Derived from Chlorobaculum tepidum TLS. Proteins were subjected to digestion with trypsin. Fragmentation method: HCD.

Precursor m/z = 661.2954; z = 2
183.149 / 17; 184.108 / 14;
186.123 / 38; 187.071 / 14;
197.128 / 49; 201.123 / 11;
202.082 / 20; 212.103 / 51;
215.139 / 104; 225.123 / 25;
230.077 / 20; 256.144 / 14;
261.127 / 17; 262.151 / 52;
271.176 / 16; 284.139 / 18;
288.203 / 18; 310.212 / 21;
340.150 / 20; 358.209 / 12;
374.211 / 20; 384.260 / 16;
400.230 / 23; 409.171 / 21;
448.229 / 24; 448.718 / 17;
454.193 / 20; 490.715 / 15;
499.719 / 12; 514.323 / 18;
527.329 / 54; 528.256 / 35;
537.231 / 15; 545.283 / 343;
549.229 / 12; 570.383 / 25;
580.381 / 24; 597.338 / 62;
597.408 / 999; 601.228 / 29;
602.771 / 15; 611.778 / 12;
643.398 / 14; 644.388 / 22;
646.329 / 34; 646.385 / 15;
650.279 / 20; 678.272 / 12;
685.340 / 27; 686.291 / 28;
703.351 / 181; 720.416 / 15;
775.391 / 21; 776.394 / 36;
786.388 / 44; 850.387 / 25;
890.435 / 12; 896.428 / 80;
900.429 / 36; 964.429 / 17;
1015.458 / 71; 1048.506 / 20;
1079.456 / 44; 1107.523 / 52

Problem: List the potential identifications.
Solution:
1) ELDNM[+15.9949]GTPWSR - 0.99

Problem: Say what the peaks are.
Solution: 262.151 -> y2 | 448.229 -> y3 | 545.283 -> y4 | 646.329 -> y5 | 703.351 -> y6 | 850.387 -> y7 | 964.429 -> y8 | 1079.456 -> y9 | 528.256 -> y4-NH3 | 685.340 -> y6-H2O | 786.388 -> y7-CH4SO | 900.429 -> y8-CH4SO | 1015.458 -> y9-CH4SO | 225.123 -> b2-H2O | 340.150 -> b3-H2O | 454.193 -> b4-H2O | 601.228 -> b5-H2O | 215.139 -> a2

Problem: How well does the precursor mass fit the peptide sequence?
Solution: Expected m/z 661.2957; deviation -0.5 ppm.

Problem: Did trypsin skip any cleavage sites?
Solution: None.

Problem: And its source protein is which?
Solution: succinate dehydrogenase (CT2042, Q8KAV9), residues 97 to 107.